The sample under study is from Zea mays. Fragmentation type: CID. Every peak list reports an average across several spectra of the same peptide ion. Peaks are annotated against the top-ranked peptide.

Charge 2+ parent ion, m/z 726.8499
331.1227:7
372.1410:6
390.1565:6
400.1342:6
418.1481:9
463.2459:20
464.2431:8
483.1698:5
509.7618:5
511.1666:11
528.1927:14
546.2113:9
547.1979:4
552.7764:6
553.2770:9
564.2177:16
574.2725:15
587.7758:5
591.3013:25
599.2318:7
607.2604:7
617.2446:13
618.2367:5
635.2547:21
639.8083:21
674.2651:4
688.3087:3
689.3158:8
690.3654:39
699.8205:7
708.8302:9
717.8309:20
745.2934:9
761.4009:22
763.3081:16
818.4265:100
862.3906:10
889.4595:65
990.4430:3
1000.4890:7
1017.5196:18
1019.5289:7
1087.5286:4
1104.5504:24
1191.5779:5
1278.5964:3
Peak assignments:
m/z 463.2459: y5
m/z 591.3013: y6
m/z 690.3654: y7
m/z 761.4009: y8
m/z 818.4265: y9
m/z 889.4595: y10
m/z 1017.5196: y11
m/z 1104.5504: y12
m/z 552.7764: y12++
m/z 1191.5779: y13
m/z 1278.5964: y14
m/z 639.8083: y14++
m/z 564.2177: b6
m/z 635.2547: b7
m/z 763.3081: b9
m/z 862.3906: b10
m/z 990.4430: b11
m/z 574.2725: y6-NH3
m/z 1000.4890: y11-NH3
m/z 1087.5286: y12-NH3
m/z 587.7758: y13-NH3++
m/z 331.1227: b4-H2O
m/z 418.1481: b5-H2O
m/z 546.2113: b6-H2O
m/z 547.1979: b6-NH3
m/z 617.2446: b7-H2O
m/z 618.2367: b7-NH3
m/z 674.2651: b8-H2O
m/z 745.2934: b9-H2O
m/z 607.2604: a7
m/z 717.8309: prec-H2O++
m/z 390.1565: int. SSSQ
m/z 464.2431: y5 13C
Putative peptide: SSSSSQAGAVQGSTAK (very strong)
Modifications: none; Molecular formula: C56H97N19O26; Calculated monoisotopic mass: 1451.6852 Da; Share of listed intensity explained: 85%; Cleavages seen: 10 of 15; Residues whose order the peaks leave open: G12-K16